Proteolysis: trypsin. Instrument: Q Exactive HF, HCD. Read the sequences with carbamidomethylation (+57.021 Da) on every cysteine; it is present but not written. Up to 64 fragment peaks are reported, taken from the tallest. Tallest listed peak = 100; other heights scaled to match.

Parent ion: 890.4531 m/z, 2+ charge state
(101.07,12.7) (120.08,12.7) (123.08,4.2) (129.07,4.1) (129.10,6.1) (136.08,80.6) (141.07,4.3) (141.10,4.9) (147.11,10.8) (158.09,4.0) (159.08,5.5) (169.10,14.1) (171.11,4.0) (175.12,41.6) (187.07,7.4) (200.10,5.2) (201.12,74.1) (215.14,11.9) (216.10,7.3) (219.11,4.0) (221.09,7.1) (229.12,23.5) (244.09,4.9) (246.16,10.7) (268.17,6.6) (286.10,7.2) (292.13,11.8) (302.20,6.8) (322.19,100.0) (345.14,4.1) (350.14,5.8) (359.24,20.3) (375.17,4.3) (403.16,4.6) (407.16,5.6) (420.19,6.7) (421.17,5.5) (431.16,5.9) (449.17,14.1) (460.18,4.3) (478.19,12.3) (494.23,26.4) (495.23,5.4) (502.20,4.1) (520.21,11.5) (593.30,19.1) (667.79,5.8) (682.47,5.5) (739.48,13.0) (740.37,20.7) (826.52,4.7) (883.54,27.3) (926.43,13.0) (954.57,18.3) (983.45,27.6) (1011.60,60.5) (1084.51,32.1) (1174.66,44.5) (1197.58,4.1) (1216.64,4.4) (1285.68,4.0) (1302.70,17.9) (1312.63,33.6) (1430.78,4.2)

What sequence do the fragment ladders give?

Precursor at m/z 890.4531 and 2+, hence neutral mass 1778.892 Da.

Series: y; read from: C-terminus; start: water plus a proton (19.018):
y1 175.12: +156.10 = R
y2 246.16: +71.04 = A
y3 359.24: +113.08 = L/I
y ion 682.47: +323.23 = a gap (residues unknown)
y ion 739.48: +57.01 = G
y ion 826.52: +87.04 = S
y ion 883.54: +57.02 = G
y ion 954.57: +71.03 = A
y ion 1011.60: +57.03 = G
y ion 1174.66: +163.06 = Y
y ion 1302.70: +128.04 = Q
Gap between the last y ion and the whole peptide (MH+): 477.20 = a gap (residues unknown)

Series: b; read from: N-terminus; start: a proton (1.007):
b ion 187.07: +186.06 = a gap that could be W, or A + D, or E + G
b ion 350.14: +163.07 = Y
b ion 407.16: +57.02 = G
b ion 478.19: +71.03 = A

Combined: {186.06}YGAQYGAGSG{323.23}LAR. These steps give only the mass of each gap. Each L may be isoleucine.

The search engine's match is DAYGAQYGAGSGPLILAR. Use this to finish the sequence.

186.06 Da is DA, whose residues add up to 186.064.
323.23 Da is PLI, whose residues add up to 323.221.
Whole peptide: calculated 1778.895 Da, measured 1778.892.

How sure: almost certain, 99%
Explained peaks: 101.07: imm(Q), 136.08: imm(Y), 158.09: y1-NH3, 159.08: a2, 175.12: y1, 187.07: b2, 216.10: int. AGS, 246.16: y2, 268.17: int. GPL, 292.13: int. AYG, 350.14: b3, 359.24: y3, 407.16: b4, 420.19: int. YGAQ, 460.18: b5-H2O, 478.19: b5, 682.47: y6, 739.48: y7, 826.52: y8, 883.54: y9, 954.57: y10, 1011.60: y11, 1174.66: y12, 1285.68: y13-NH3, 1302.70: y13, 1430.78: y15